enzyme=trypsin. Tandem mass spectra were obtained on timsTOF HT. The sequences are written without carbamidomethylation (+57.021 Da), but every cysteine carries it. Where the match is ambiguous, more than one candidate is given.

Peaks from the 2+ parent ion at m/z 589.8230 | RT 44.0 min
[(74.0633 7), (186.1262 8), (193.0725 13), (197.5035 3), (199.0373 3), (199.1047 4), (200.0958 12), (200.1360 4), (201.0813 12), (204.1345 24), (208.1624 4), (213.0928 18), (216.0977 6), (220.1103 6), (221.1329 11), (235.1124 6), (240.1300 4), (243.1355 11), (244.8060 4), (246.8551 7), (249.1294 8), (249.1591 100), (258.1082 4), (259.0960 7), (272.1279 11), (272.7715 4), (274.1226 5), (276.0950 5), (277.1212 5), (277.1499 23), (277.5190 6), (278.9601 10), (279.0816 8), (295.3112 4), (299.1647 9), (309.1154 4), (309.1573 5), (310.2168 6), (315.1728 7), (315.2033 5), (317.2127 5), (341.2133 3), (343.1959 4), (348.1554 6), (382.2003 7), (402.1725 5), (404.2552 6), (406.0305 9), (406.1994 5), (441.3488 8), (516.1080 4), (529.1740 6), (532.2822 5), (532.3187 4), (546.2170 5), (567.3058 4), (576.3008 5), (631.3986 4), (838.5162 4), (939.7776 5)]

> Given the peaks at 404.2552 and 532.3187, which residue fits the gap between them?
Taking the difference yields 128.0635, in agreement with glutamine (Q), residue mass 128.0586.

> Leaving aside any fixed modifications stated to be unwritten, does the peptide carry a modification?
No modifications to list.

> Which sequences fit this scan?
YLEAAVQSLGK
Estimated confidence: 99%
Next best: none

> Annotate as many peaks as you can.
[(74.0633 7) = ?, (186.1262 8) = y2-H2O, (193.0725 13) = ?, (197.5035 3) = ?, (199.0373 3) = ?, (199.1047 4) = ?, (200.0958 12) = ?, (200.1360 4) = ?, (201.0813 12) = ?, (204.1345 24) = y2, (208.1624 4) = ?, (213.0928 18) = ?, (216.0977 6) = ?, (220.1103 6) = ?, (221.1329 11) = ?, (235.1124 6) = ?, (240.1300 4) = ?, (243.1355 11) = ?, (244.8060 4) = ?, (246.8551 7) = ?, (249.1294 8) = ?, (249.1591 100) = a2, (258.1082 4) = ?, (259.0960 7) = ?, (272.1279 11) = ?, (272.7715 4) = ?, (274.1226 5) = ?, (276.0950 5) = ?, (277.1212 5) = ?, (277.1499 23) = b2, (277.5190 6) = ?, (278.9601 10) = ?, (279.0816 8) = ?, (295.3112 4) = ?, (299.1647 9) = ?, (309.1154 4) = ?, (309.1573 5) = ?, (310.2168 6) = ?, (315.1728 7) = ?, (315.2033 5) = ?, (317.2127 5) = y3, (341.2133 3) = ?, (343.1959 4) = y7-NH3²⁺, (348.1554 6) = ?, (382.2003 7) = ?, (402.1725 5) = ?, (404.2552 6) = y4, (406.0305 9) = ?, (406.1994 5) = b3, (441.3488 8) = ?, (516.1080 4) = ?, (529.1740 6) = ?, (532.2822 5) = ?, (532.3187 4) = y5, (546.2170 5) = ?, (567.3058 4) = ?, (576.3008 5) = ?, (631.3986 4) = ?, (838.5162 4) = ?, (939.7776 5) = ?]